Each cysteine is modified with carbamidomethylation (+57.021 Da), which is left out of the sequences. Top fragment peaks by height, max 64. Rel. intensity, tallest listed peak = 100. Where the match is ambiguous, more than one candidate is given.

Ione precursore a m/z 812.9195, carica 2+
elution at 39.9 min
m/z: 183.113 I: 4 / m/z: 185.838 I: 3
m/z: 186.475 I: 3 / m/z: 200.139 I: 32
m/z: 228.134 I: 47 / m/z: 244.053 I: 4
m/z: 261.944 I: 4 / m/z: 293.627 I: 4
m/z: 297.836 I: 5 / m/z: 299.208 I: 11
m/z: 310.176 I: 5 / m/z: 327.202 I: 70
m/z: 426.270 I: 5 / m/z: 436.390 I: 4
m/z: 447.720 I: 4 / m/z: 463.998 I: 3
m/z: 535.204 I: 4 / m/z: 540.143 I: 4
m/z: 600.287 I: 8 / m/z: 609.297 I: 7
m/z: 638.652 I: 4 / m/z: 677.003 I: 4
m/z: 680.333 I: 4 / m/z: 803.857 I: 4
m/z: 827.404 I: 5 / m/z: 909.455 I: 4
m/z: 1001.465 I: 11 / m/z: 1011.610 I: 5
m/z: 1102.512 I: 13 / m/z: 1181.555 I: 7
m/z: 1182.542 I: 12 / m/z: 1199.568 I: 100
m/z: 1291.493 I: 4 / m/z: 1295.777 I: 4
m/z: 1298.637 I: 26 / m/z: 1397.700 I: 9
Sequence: NLVVPTSSFANSNFK
How sure: 99%
Lower-ranked matches: none
Elemental formula: C73H113N19O23
Calculated mass: 1623.8257 Da
Matched intensity: 83%
Bond coverage: 8 of 14
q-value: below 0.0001
Source protein: Hyphal anastamosis-8 protein (CTHT_0054360, G0SBQ0)
Protein positions: 404-418
Order not fixed by the main ion series: N1-L2, N11-K15
Peak labels:
  200.14 a2
  228.13 b2
  299.21 a3
  310.18 b3-NH3
  327.20 b3
  426.27 b4
  600.29 y11++
  609.30 y5
  680.33 y6
  827.40 y7
  1001.47 y9
  1102.51 y10
  1181.56 y11-H2O
  1182.54 y11-NH3
  1199.57 y11
  1298.64 y12
  1397.70 y13

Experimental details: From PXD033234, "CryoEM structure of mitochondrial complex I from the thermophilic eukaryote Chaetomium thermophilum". Derived from Thermochaetoides thermophila. Conditions of this sample: material: purified mitochondrial complex I. Enzymatic digestion was performed using trypsin. Instrument: Orbitrap Fusion Lumos, HCD.